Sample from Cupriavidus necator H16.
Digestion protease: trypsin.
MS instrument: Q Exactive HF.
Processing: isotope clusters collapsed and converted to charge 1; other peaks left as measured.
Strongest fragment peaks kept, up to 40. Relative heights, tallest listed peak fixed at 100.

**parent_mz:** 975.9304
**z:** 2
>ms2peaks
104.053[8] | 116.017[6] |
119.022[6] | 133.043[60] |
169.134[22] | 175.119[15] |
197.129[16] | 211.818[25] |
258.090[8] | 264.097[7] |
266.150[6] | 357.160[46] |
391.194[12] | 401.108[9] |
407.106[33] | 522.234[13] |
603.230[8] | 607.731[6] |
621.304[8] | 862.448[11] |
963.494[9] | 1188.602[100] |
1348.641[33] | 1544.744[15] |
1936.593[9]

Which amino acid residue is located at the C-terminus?
Arginine, i.e. R.

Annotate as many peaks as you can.
ion	m/z
y_1	175.119
y_3	391.194
y_4	522.234
y_5	621.304
y_7	862.448
y_8	963.494
y_10	1188.602
y_11	1348.641
y_13	1544.744
b_3	407.106
b_5	603.230
internal PV-28	169.134
internal PV	197.129
internal C[+57.0215]P	258.090
internal C[+57.0215]PV	357.160
immonium M	104.053
immonium C(cam)	133.043

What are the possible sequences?
MDC[+57.0215]PVC[+57.0215]PQTQLVMSER (99%)

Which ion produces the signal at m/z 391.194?
m/z 391.194 corresponds to y_3, i.e. the last 3 residues (SER), charge 1+.